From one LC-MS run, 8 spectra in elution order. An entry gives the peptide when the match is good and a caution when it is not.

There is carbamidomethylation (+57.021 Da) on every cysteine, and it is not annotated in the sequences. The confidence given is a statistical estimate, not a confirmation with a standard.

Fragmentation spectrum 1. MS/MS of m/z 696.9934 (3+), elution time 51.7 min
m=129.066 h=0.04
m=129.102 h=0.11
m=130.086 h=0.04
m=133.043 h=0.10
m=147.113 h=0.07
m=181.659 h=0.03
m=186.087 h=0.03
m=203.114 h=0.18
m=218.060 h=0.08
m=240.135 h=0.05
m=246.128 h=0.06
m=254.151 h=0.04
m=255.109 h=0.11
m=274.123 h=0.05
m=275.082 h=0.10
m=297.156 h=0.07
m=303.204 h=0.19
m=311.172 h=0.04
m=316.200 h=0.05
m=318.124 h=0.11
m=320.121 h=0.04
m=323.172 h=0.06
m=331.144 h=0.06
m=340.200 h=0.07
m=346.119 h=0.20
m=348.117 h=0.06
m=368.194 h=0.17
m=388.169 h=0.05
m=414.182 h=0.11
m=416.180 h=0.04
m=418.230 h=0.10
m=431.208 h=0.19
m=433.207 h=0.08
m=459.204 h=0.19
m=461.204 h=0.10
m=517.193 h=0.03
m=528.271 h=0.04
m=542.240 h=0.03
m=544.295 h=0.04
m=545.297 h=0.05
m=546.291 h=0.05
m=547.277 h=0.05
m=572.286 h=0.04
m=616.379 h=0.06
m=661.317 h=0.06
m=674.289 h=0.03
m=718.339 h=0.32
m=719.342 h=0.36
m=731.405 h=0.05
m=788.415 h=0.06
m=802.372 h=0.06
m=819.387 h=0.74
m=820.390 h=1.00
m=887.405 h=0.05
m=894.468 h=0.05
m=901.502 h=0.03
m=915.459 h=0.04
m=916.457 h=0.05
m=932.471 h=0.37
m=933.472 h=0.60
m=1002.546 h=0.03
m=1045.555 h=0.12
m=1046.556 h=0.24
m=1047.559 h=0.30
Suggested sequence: GEKPNTHDDAEYDAAVLSR isolated at M+1
Match confidence: 60%
Precursor neutral mass: 2087.958 Da (M+1 peak)
Peaks accounted for:
m=129.066 h=0.04 ?
m=129.102 h=0.11 ?
m=130.086 h=0.04 ?
m=133.043 h=0.10 ?
m=147.113 h=0.07 ?
m=181.659 h=0.03 ?
m=186.087 h=0.03 ?
m=203.114 h=0.18 ?
m=218.060 h=0.08 ?
m=240.135 h=0.05 ?
m=246.128 h=0.06 ?
m=254.151 h=0.04 ?
m=255.109 h=0.11 ?
m=274.123 h=0.05 ?
m=275.082 h=0.10 ?
m=297.156 h=0.07 b3-H2O
m=303.204 h=0.19 ?
m=311.172 h=0.04 ?
m=316.200 h=0.05 ?
m=318.124 h=0.11 ?
m=320.121 h=0.04 ?
m=323.172 h=0.06 ?
m=331.144 h=0.06 ?
m=340.200 h=0.07 ?
m=346.119 h=0.20 ?
m=348.117 h=0.06 ?
m=368.194 h=0.17 ?
m=388.169 h=0.05 ?
m=414.182 h=0.11 ?
m=416.180 h=0.04 ?
m=418.230 h=0.10 ?
m=431.208 h=0.19 ?
m=433.207 h=0.08 ?
m=459.204 h=0.19 ?
m=461.204 h=0.10 ?
m=517.193 h=0.03 ?
m=528.271 h=0.04 ?
m=542.240 h=0.03 ?
m=544.295 h=0.04 ?
m=545.297 h=0.05 ?
m=546.291 h=0.05 ?
m=547.277 h=0.05 ?
m=572.286 h=0.04 ?
m=616.379 h=0.06 y6
m=661.317 h=0.06 ?
m=674.289 h=0.03 ?
m=718.339 h=0.32 ?
m=719.342 h=0.36 ?
m=731.405 h=0.05 y7
m=788.415 h=0.06 ?
m=802.372 h=0.06 ?
m=819.387 h=0.74 ?
m=820.390 h=1.00 ?
m=887.405 h=0.05 y16++
m=894.468 h=0.05 y8
m=901.502 h=0.03 ?
m=915.459 h=0.04 ?
m=916.457 h=0.05 ?
m=932.471 h=0.37 ?
m=933.472 h=0.60 ?
m=1002.546 h=0.03 ?
m=1045.555 h=0.12 ?
m=1046.556 h=0.24 ?
m=1047.559 h=0.30 ?

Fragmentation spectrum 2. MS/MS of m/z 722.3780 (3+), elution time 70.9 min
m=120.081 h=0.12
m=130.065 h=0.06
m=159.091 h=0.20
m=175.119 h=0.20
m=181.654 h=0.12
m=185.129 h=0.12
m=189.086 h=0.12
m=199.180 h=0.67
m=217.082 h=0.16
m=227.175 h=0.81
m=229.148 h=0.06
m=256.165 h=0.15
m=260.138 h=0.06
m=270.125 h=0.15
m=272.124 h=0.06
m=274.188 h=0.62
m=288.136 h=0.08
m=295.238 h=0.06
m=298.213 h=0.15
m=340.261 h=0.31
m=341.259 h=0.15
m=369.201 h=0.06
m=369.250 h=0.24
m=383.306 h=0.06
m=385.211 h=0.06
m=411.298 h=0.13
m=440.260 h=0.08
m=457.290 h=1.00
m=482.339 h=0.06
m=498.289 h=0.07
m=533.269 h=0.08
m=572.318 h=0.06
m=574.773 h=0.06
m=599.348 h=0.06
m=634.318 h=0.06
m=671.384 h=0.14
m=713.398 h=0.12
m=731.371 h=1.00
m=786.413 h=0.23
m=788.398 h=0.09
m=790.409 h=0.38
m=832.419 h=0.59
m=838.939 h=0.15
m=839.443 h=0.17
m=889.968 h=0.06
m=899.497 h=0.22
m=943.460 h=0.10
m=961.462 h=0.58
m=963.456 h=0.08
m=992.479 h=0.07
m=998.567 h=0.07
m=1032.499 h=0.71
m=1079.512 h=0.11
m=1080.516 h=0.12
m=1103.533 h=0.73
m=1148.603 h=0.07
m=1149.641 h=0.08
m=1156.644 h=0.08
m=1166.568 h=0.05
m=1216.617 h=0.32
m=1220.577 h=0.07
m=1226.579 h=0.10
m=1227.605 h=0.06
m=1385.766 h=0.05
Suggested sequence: WTVTPGHSAAGTVIDVDPGKR isolated at M+1
Match confidence: 99%
Bond coverage: 12 of 20
Precursor neutral mass: 2164.112 Da (M+1 peak)
Peaks accounted for:
m=120.081 h=0.12 ?
m=130.065 h=0.06 ?
m=159.091 h=0.20 immonium W
m=175.119 h=0.20 y1
m=181.654 h=0.12 ?
m=185.129 h=0.12 ?
m=189.086 h=0.12 ?
m=199.180 h=0.67 ?
m=217.082 h=0.16 ?
m=227.175 h=0.81 ?
m=229.148 h=0.06 y4++
m=256.165 h=0.15 ?
m=260.138 h=0.06 a2
m=270.125 h=0.15 b2-H2O
m=272.124 h=0.06 ?
m=274.188 h=0.62 ?
m=288.136 h=0.08 b2
m=295.238 h=0.06 ?
m=298.213 h=0.15 ?
m=340.261 h=0.31 ?
m=341.259 h=0.15 ?
m=369.201 h=0.06 ?
m=369.250 h=0.24 ?
m=383.306 h=0.06 ?
m=385.211 h=0.06 ?
m=411.298 h=0.13 ?
m=440.260 h=0.08 y4-NH3
m=457.290 h=1.00 y4
m=482.339 h=0.06 ?
m=498.289 h=0.07 ?
m=533.269 h=0.08 b11++
m=572.318 h=0.06 y5
m=574.773 h=0.06 b12-H2O++
m=599.348 h=0.06 ?
m=634.318 h=0.06 ?
m=671.384 h=0.14 y6
m=713.398 h=0.12 ?
m=731.371 h=1.00 ?
m=786.413 h=0.23 y7
m=788.398 h=0.09 ?
m=790.409 h=0.38 y16++
m=832.419 h=0.59 ?
m=838.939 h=0.15 y17++
m=839.443 h=0.17 y17++ 13C
m=889.968 h=0.06 ?
m=899.497 h=0.22 y8
m=943.460 h=0.10 ?
m=961.462 h=0.58 ?
m=963.456 h=0.08 ?
m=992.479 h=0.07 ?
m=998.567 h=0.07 y9
m=1032.499 h=0.71 ?
m=1079.512 h=0.11 ?
m=1080.516 h=0.12 ?
m=1103.533 h=0.73 ?
m=1148.603 h=0.07 ?
m=1149.641 h=0.08 ?
m=1156.644 h=0.08 y11
m=1166.568 h=0.05 b12
m=1216.617 h=0.32 ?
m=1220.577 h=0.07 ?
m=1226.579 h=0.10 ?
m=1227.605 h=0.06 ?
m=1385.766 h=0.05 ?

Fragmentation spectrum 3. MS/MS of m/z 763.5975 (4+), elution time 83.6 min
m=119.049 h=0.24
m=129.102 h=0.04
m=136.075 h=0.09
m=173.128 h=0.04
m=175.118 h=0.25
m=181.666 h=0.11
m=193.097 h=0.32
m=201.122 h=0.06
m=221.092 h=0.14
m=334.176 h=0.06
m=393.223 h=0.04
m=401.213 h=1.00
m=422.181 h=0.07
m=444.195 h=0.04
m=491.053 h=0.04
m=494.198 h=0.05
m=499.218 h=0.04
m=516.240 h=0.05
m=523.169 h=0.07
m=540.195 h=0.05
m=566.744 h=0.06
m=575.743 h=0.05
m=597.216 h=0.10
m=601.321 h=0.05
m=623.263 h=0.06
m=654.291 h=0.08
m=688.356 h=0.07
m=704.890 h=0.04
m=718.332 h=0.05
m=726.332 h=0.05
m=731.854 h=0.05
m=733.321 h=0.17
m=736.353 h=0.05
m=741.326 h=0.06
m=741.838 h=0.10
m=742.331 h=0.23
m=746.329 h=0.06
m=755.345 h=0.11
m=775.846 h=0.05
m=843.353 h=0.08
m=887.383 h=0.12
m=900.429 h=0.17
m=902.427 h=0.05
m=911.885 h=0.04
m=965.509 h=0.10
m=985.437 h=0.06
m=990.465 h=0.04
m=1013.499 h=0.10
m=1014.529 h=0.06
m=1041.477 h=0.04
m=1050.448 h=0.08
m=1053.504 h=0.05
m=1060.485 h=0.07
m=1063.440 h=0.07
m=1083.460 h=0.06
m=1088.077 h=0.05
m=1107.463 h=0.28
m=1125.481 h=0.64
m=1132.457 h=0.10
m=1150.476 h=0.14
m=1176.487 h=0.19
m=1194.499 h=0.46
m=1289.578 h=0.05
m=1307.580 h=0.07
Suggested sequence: AQSNRVDEINTCISCNQACLDHAFAR isolated at M+1
Match confidence: 85%
Bond coverage: 7 of 25
Precursor neutral mass: 3050.361 Da (M+1 peak)
Peaks accounted for:
m=119.049 h=0.24 ?
m=129.102 h=0.04 ?
m=136.075 h=0.09 ?
m=173.128 h=0.04 ?
m=175.118 h=0.25 y1
m=181.666 h=0.11 ?
m=193.097 h=0.32 ?
m=201.122 h=0.06 ?
m=221.092 h=0.14 ?
m=334.176 h=0.06 ?
m=393.223 h=0.04 y3
m=401.213 h=1.00 ?
m=422.181 h=0.07 ?
m=444.195 h=0.04 ?
m=491.053 h=0.04 ?
m=494.198 h=0.05 ?
m=499.218 h=0.04 ?
m=516.240 h=0.05 ?
m=523.169 h=0.07 ?
m=540.195 h=0.05 ?
m=566.744 h=0.06 ?
m=575.743 h=0.05 ?
m=597.216 h=0.10 ?
m=601.321 h=0.05 y5
m=623.263 h=0.06 ?
m=654.291 h=0.08 ?
m=688.356 h=0.07 ?
m=704.890 h=0.04 ?
m=718.332 h=0.05 ?
m=726.332 h=0.05 ?
m=731.854 h=0.05 ?
m=733.321 h=0.17 ?
m=736.353 h=0.05 ?
m=741.326 h=0.06 ?
m=741.838 h=0.10 ?
m=742.331 h=0.23 ?
m=746.329 h=0.06 ?
m=755.345 h=0.11 ?
m=775.846 h=0.05 ?
m=843.353 h=0.08 ?
m=887.383 h=0.12 ?
m=900.429 h=0.17 b8
m=902.427 h=0.05 ?
m=911.885 h=0.04 y15++
m=965.509 h=0.10 ?
m=985.437 h=0.06 ?
m=990.465 h=0.04 ?
m=1013.499 h=0.10 b9
m=1014.529 h=0.06 ?
m=1041.477 h=0.04 ?
m=1050.448 h=0.08 ?
m=1053.504 h=0.05 ?
m=1060.485 h=0.07 y9
m=1063.440 h=0.07 ?
m=1083.460 h=0.06 ?
m=1088.077 h=0.05 ?
m=1107.463 h=0.28 ?
m=1125.481 h=0.64 ?
m=1132.457 h=0.10 ?
m=1150.476 h=0.14 ?
m=1176.487 h=0.19 ?
m=1194.499 h=0.46 ?
m=1289.578 h=0.05 ?
m=1307.580 h=0.07 ?

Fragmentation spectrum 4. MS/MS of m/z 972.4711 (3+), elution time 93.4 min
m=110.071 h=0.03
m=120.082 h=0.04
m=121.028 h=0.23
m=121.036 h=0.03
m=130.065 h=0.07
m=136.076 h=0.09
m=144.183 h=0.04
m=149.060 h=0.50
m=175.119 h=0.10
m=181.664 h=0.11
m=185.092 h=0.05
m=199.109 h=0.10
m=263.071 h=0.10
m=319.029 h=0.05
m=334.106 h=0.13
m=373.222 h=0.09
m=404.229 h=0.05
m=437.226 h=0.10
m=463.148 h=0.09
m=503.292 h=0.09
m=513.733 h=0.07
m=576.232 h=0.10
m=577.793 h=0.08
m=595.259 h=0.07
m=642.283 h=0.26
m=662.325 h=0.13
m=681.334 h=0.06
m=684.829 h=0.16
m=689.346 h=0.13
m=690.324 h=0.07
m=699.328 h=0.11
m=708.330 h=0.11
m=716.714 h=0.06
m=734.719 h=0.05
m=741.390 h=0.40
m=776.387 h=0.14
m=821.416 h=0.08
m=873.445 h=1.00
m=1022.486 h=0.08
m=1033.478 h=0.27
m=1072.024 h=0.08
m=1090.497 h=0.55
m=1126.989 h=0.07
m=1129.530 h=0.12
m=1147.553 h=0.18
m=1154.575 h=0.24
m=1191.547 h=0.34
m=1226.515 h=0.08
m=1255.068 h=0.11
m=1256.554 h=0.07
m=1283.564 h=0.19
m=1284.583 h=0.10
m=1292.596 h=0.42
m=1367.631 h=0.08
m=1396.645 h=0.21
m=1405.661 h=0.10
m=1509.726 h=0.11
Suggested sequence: M(ox)DAELIAEHAEGIIITTGCPSGEVQTR isolated at M+1
Match confidence: 99%
Bond coverage: 17 of 26
Precursor neutral mass: 2914.391 Da (M+1 peak)
Peaks accounted for:
m=110.071 h=0.03 immonium H
m=120.082 h=0.04 ?
m=121.028 h=0.23 ?
m=121.036 h=0.03 ?
m=130.065 h=0.07 ?
m=136.076 h=0.09 ?
m=144.183 h=0.04 ?
m=149.060 h=0.50 ?
m=175.119 h=0.10 y1
m=181.664 h=0.11 ?
m=185.092 h=0.05 internal-PS
m=199.109 h=0.10 ?
m=263.071 h=0.10 b2
m=319.029 h=0.05 ?
m=334.106 h=0.13 b3
m=373.222 h=0.09 ?
m=404.229 h=0.05 y3
m=437.226 h=0.10 y8++
m=463.148 h=0.09 b4
m=503.292 h=0.09 y4
m=513.733 h=0.07 b9++
m=576.232 h=0.10 b5
m=577.793 h=0.08 ?
m=595.259 h=0.07 ?
m=642.283 h=0.26 b12++
m=662.325 h=0.13 ?
m=681.334 h=0.06 ?
m=684.829 h=0.16 ?
m=689.346 h=0.13 ?
m=690.324 h=0.07 ?
m=699.328 h=0.11 ?
m=708.330 h=0.11 ?
m=716.714 h=0.06 ?
m=734.719 h=0.05 ?
m=741.390 h=0.40 ?
m=776.387 h=0.14 y7
m=821.416 h=0.08 ?
m=873.445 h=1.00 y8
m=1022.486 h=0.08 ?
m=1033.478 h=0.27 y9
m=1072.024 h=0.08 ?
m=1090.497 h=0.55 y10
m=1126.989 h=0.07 ?
m=1129.530 h=0.12 ?
m=1147.553 h=0.18 ?
m=1154.575 h=0.24 ?
m=1191.547 h=0.34 y11
m=1226.515 h=0.08 ?
m=1255.068 h=0.11 ?
m=1256.554 h=0.07 ?
m=1283.564 h=0.19 b12
m=1284.583 h=0.10 ?
m=1292.596 h=0.42 y12
m=1367.631 h=0.08 ?
m=1396.645 h=0.21 b13
m=1405.661 h=0.10 y13
m=1509.726 h=0.11 b14

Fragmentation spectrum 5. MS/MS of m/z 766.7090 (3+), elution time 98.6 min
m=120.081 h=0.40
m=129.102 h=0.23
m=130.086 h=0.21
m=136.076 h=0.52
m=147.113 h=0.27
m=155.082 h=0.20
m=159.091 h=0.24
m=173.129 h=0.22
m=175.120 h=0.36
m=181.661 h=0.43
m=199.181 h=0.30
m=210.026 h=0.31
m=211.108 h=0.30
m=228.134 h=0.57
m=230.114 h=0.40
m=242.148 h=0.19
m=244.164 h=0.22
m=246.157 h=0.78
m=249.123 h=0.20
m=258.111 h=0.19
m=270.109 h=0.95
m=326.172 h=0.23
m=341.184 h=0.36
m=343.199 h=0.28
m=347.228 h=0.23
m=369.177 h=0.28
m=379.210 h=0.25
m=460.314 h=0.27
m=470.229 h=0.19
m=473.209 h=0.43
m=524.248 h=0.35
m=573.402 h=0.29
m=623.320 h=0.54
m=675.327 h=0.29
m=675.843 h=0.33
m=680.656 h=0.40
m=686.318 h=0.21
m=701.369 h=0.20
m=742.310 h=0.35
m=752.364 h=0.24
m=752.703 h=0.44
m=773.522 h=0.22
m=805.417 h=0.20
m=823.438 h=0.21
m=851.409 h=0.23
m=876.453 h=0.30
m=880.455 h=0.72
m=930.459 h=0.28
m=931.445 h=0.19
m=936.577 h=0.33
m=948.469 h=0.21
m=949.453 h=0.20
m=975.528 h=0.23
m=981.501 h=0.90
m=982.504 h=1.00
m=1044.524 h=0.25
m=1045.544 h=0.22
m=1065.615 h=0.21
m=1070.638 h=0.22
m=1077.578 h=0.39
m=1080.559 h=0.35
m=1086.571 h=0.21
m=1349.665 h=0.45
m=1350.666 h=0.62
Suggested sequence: VQFTPDLM(ox)PGDVTGSLVYDAR isolated at M+1
Match confidence: 98%
Bond coverage: 10 of 20
Precursor neutral mass: 2297.105 Da (M+1 peak)
Peaks accounted for:
m=120.081 h=0.40 immonium F
m=129.102 h=0.23 ?
m=130.086 h=0.21 ?
m=136.076 h=0.52 immonium Y
m=147.113 h=0.27 ?
m=155.082 h=0.20 ?
m=159.091 h=0.24 ?
m=173.129 h=0.22 ?
m=175.120 h=0.36 y1
m=181.661 h=0.43 ?
m=199.181 h=0.30 ?
m=210.026 h=0.31 ?
m=211.108 h=0.30 b2-NH3
m=228.134 h=0.57 b2
m=230.114 h=0.40 ?
m=242.148 h=0.19 ?
m=244.164 h=0.22 ?
m=246.157 h=0.78 y2
m=249.123 h=0.20 ?
m=258.111 h=0.19 ?
m=270.109 h=0.95 internal-PGD
m=326.172 h=0.23 internal-PDL
m=341.184 h=0.36 ?
m=343.199 h=0.28 ?
m=347.228 h=0.23 ?
m=369.177 h=0.28 internal-PGDV
m=379.210 h=0.25 ?
m=460.314 h=0.27 ?
m=470.229 h=0.19 internal-PGDVT
m=473.209 h=0.43 internal-PDLM(ox)
m=524.248 h=0.35 y4
m=573.402 h=0.29 ?
m=623.320 h=0.54 y5
m=675.327 h=0.29 ?
m=675.843 h=0.33 ?
m=680.656 h=0.40 ?
m=686.318 h=0.21 ?
m=701.369 h=0.20 ?
m=742.310 h=0.35 ?
m=752.364 h=0.24 ?
m=752.703 h=0.44 ?
m=773.522 h=0.22 ?
m=805.417 h=0.20 y7-H2O
m=823.438 h=0.21 y7
m=851.409 h=0.23 ?
m=876.453 h=0.30 ?
m=880.455 h=0.72 y8
m=930.459 h=0.28 ?
m=931.445 h=0.19 ?
m=936.577 h=0.33 ?
m=948.469 h=0.21 ?
m=949.453 h=0.20 ?
m=975.528 h=0.23 ?
m=981.501 h=0.90 y9
m=982.504 h=1.00 y9 13C
m=1044.524 h=0.25 ?
m=1045.544 h=0.22 ?
m=1065.615 h=0.21 ?
m=1070.638 h=0.22 ?
m=1077.578 h=0.39 ?
m=1080.559 h=0.35 y10
m=1086.571 h=0.21 ?
m=1349.665 h=0.45 y13
m=1350.666 h=0.62 y13 13C

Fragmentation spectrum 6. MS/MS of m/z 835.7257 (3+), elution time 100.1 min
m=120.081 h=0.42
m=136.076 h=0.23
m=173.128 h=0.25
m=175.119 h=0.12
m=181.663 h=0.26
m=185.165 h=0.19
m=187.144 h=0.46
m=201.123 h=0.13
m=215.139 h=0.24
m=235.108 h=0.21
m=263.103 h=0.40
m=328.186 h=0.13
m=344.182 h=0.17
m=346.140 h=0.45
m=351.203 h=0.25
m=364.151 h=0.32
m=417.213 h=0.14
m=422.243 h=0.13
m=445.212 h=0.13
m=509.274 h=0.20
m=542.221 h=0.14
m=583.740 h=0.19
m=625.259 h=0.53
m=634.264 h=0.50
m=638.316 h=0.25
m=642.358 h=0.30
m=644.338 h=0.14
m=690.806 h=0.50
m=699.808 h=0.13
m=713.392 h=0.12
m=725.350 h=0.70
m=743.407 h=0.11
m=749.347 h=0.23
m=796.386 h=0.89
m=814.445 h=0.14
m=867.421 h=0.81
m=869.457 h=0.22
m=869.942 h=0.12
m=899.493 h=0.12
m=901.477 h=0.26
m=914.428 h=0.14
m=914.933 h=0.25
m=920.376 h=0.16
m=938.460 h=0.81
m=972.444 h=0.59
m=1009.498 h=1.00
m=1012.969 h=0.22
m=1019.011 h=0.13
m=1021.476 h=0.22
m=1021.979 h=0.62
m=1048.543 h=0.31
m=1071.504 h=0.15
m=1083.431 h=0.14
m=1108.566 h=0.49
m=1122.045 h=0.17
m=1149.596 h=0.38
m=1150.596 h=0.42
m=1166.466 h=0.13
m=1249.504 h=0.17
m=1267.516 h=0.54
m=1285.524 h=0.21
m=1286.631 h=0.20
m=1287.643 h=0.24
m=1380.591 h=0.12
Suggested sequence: FDTVVDCAFYHTFSTAPELQR isolated at M+1
Match confidence: 99%
Bond coverage: 11 of 20
Precursor neutral mass: 2504.155 Da (M+1 peak)
Peaks accounted for:
m=120.081 h=0.42 immonium F
m=136.076 h=0.23 immonium Y
m=173.128 h=0.25 ?
m=175.119 h=0.12 y1
m=181.663 h=0.26 ?
m=185.165 h=0.19 ?
m=187.144 h=0.46 ?
m=201.123 h=0.13 ?
m=215.139 h=0.24 ?
m=235.108 h=0.21 a2
m=263.103 h=0.40 b2
m=328.186 h=0.13 ?
m=344.182 h=0.17 ?
m=346.140 h=0.45 b3-H2O
m=351.203 h=0.25 ?
m=364.151 h=0.32 b3
m=417.213 h=0.14 ?
m=422.243 h=0.13 ?
m=445.212 h=0.13 b4-H2O
m=509.274 h=0.20 ?
m=542.221 h=0.14 ?
m=583.740 h=0.19 ?
m=625.259 h=0.53 ?
m=634.264 h=0.50 ?
m=638.316 h=0.25 ?
m=642.358 h=0.30 y5
m=644.338 h=0.14 ?
m=690.806 h=0.50 ?
m=699.808 h=0.13 ?
m=713.392 h=0.12 y6
m=725.350 h=0.70 ?
m=743.407 h=0.11 ?
m=749.347 h=0.23 ?
m=796.386 h=0.89 ?
m=814.445 h=0.14 y7
m=867.421 h=0.81 ?
m=869.457 h=0.22 ?
m=869.942 h=0.12 ?
m=899.493 h=0.12 ?
m=901.477 h=0.26 y8
m=914.428 h=0.14 y15++
m=914.933 h=0.25 y15++ 13C
m=920.376 h=0.16 ?
m=938.460 h=0.81 ?
m=972.444 h=0.59 ?
m=1009.498 h=1.00 ?
m=1012.969 h=0.22 y17-NH3++
m=1019.011 h=0.13 ?
m=1021.476 h=0.22 y17++
m=1021.979 h=0.62 y17++ 13C
m=1048.543 h=0.31 y9
m=1071.504 h=0.15 ?
m=1083.431 h=0.14 ?
m=1108.566 h=0.49 ?
m=1122.045 h=0.17 ?
m=1149.596 h=0.38 y10
m=1150.596 h=0.42 y10 13C
m=1166.466 h=0.13 ?
m=1249.504 h=0.17 ?
m=1267.516 h=0.54 ?
m=1285.524 h=0.21 ?
m=1286.631 h=0.20 ?
m=1287.643 h=0.24 ?
m=1380.591 h=0.12 ?

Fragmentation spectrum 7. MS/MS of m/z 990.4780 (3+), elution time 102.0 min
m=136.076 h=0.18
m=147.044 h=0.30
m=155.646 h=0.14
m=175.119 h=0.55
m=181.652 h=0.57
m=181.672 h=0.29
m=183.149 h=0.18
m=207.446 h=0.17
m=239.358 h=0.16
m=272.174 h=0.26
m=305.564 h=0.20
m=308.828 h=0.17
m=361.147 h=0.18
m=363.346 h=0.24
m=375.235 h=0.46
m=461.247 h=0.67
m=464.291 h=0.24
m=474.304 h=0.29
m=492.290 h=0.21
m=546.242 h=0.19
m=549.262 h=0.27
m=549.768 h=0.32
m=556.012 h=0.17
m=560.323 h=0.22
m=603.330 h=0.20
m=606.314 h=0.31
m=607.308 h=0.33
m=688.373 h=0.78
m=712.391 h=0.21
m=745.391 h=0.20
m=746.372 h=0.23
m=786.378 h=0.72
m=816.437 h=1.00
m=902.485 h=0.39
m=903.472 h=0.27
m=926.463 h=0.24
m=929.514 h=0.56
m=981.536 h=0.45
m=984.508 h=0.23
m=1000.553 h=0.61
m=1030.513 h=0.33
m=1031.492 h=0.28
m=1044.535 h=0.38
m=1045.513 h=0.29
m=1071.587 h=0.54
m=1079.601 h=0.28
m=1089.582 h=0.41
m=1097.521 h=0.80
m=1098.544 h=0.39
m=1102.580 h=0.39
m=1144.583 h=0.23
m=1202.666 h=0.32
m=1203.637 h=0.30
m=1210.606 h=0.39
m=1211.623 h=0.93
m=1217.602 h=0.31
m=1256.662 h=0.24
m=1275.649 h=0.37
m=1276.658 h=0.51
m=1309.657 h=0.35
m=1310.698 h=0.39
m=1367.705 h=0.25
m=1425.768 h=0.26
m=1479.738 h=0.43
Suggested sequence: RQDEVGTPFCVTVDFDSLQDNAVTVR isolated at M+1
Match confidence: 90%
Bond coverage: 8 of 25
Precursor neutral mass: 2968.412 Da (M+1 peak)
Peaks accounted for:
m=136.076 h=0.18 ?
m=147.044 h=0.30 ?
m=155.646 h=0.14 ?
m=175.119 h=0.55 y1
m=181.652 h=0.57 ?
m=181.672 h=0.29 ?
m=183.149 h=0.18 ?
m=207.446 h=0.17 ?
m=239.358 h=0.16 ?
m=272.174 h=0.26 ?
m=305.564 h=0.20 ?
m=308.828 h=0.17 ?
m=361.147 h=0.18 ?
m=363.346 h=0.24 ?
m=375.235 h=0.46 y3
m=461.247 h=0.67 ?
m=464.291 h=0.24 ?
m=474.304 h=0.29 y4
m=492.290 h=0.21 ?
m=546.242 h=0.19 ?
m=549.262 h=0.27 ?
m=549.768 h=0.32 ?
m=556.012 h=0.17 ?
m=560.323 h=0.22 ?
m=603.330 h=0.20 ?
m=606.314 h=0.31 ?
m=607.308 h=0.33 ?
m=688.373 h=0.78 ?
m=712.391 h=0.21 ?
m=745.391 h=0.20 ?
m=746.372 h=0.23 ?
m=786.378 h=0.72 b7
m=816.437 h=1.00 ?
m=902.485 h=0.39 y8
m=903.472 h=0.27 ?
m=926.463 h=0.24 ?
m=929.514 h=0.56 ?
m=981.536 h=0.45 ?
m=984.508 h=0.23 ?
m=1000.553 h=0.61 ?
m=1030.513 h=0.33 b9
m=1031.492 h=0.28 ?
m=1044.535 h=0.38 ?
m=1045.513 h=0.29 ?
m=1071.587 h=0.54 ?
m=1079.601 h=0.28 ?
m=1089.582 h=0.41 ?
m=1097.521 h=0.80 ?
m=1098.544 h=0.39 ?
m=1102.580 h=0.39 y10
m=1144.583 h=0.23 ?
m=1202.666 h=0.32 ?
m=1203.637 h=0.30 ?
m=1210.606 h=0.39 ?
m=1211.623 h=0.93 ?
m=1217.602 h=0.31 y11
m=1256.662 h=0.24 ?
m=1275.649 h=0.37 ?
m=1276.658 h=0.51 ?
m=1309.657 h=0.35 ?
m=1310.698 h=0.39 ?
m=1367.705 h=0.25 ?
m=1425.768 h=0.26 ?
m=1479.738 h=0.43 ?

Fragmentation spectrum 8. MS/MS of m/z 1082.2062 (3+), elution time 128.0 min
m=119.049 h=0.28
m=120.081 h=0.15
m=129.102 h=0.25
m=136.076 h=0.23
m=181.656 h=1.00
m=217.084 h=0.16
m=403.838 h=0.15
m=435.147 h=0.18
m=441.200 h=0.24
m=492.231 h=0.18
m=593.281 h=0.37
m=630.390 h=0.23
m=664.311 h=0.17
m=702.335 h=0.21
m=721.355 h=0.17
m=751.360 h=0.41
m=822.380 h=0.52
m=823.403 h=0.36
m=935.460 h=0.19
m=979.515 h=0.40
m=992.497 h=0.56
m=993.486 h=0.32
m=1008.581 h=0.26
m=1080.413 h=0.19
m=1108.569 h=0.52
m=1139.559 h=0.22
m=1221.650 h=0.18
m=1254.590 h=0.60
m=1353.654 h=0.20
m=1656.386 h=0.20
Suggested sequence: DVKPENILVSADDFAYLVDFGIASATTDEK isolated at M+1
Match confidence: 90%
Bond coverage: 11 of 29
Precursor neutral mass: 3243.597 Da (M+1 peak)
Peaks accounted for:
m=119.049 h=0.28 ?
m=120.081 h=0.15 immonium F
m=129.102 h=0.25 y1-H2O
m=136.076 h=0.23 immonium Y
m=181.656 h=1.00 ?
m=217.084 h=0.16 internal-TD
m=403.838 h=0.15 ?
m=435.147 h=0.18 ?
m=441.200 h=0.24 ?
m=492.231 h=0.18 y4
m=593.281 h=0.37 y5
m=630.390 h=0.23 ?
m=664.311 h=0.17 y6
m=702.335 h=0.21 ?
m=721.355 h=0.17 ?
m=751.360 h=0.41 y7
m=822.380 h=0.52 y8
m=823.403 h=0.36 ?
m=935.460 h=0.19 y9
m=979.515 h=0.40 ?
m=992.497 h=0.56 y10
m=993.486 h=0.32 ?
m=1008.581 h=0.26 b9
m=1080.413 h=0.19 ?
m=1108.569 h=0.52 ?
m=1139.559 h=0.22 y11
m=1221.650 h=0.18 ?
m=1254.590 h=0.60 y12
m=1353.654 h=0.20 y13
m=1656.386 h=0.20 ?

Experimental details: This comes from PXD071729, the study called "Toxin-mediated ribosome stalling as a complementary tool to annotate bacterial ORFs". The sample was taken from Mycobacterium tuberculosis H37Rv. The proteins were cleaved with trypsin. Spectra were acquired on Orbitrap Eclipse.